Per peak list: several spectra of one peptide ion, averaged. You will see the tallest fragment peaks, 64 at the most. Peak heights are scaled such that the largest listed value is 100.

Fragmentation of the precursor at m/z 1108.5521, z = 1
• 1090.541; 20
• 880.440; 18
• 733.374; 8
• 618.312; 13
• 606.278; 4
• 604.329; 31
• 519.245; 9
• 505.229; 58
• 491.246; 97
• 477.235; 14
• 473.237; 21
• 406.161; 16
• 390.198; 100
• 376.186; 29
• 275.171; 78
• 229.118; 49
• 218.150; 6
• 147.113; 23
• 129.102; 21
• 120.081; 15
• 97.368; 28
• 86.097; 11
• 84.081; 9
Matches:
1) VEFEITN(deam)GAK (99%)
PTMs: deamidation on N7
Elemental formula: C49H77N11O18
Theoretical neutral mass: 1107.5448 Da
Share of listed intensity explained: 95%
Backbone bonds with an ion: 8 of 9
Protein match: Cold shock-like protein CspE (cspE, P0A972)
Residues: 50-59
Taxon: Escherichia coli
Residues whose order the peaks leave open: V1-E2
Matched peaks:
- 390.20: y4
- 491.25: y5
- 275.17: y3
- 505.23: b4
- 229.12: b2
- 604.33: y6
- 376.19: b3
- 147.11: y1
- 473.24: y5-H2O
- 129.10: y1-H2O
- 1090.54: prec-H2O
- 880.44: y8
- 406.16: int EFE
- 120.08: imm(F)
- 477.24: a4
- 618.31: b5
- 86.10: imm(L/I)
- 519.25: int EFEI
- 84.08: imm(K-NH3)
- 733.37: y7
- 218.15: y2

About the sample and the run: Sample: Escherichia coli. Spectra were acquired by HCD fragmentation.